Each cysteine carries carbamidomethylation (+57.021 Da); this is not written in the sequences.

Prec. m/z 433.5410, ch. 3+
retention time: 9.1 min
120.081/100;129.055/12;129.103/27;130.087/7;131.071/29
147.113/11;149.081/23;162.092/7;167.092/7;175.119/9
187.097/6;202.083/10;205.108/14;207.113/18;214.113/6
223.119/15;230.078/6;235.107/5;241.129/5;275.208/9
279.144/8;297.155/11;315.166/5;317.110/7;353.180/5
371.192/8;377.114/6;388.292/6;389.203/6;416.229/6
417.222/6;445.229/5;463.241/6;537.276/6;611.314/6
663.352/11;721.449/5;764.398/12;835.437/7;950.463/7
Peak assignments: 120.081 (imm(F)), 129.103 (y1-H2O), 130.087 (y1-NH3), 147.113 (y1), 202.083 (SN internal), 207.113 (a2), 230.078 (ND internal), 235.107 (b2), 275.208 (y2), 317.110 (SND internal), 377.114 (TCD internal), 388.292 (y3), 663.352 (y5), 764.398 (y6), 835.437 (y7), 950.463 (y8)
Proposed sequence: FSNDATCDIKK [99%]
Mods: only the fixed ones | Elemental formula: C54H87N15O20S | Calculated monoisotopic mass: 1297.5973 Da | Bonds covered: 8 of 10 | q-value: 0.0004 | Order not shown by the fragments: F1-S2, C7-D8

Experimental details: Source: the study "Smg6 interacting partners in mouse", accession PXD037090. The sample material stems from Mus musculus. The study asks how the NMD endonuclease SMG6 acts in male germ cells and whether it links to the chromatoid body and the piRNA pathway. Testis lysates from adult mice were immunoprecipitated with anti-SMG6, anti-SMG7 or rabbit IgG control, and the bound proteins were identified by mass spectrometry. Conditions of this sample: material: testis lysate; treatment: immunoprecipitation with anti-SMG6. The proteins were cleaved with trypsin. MS/MS on LTQ Orbitrap Elite, fragmentation by HCD.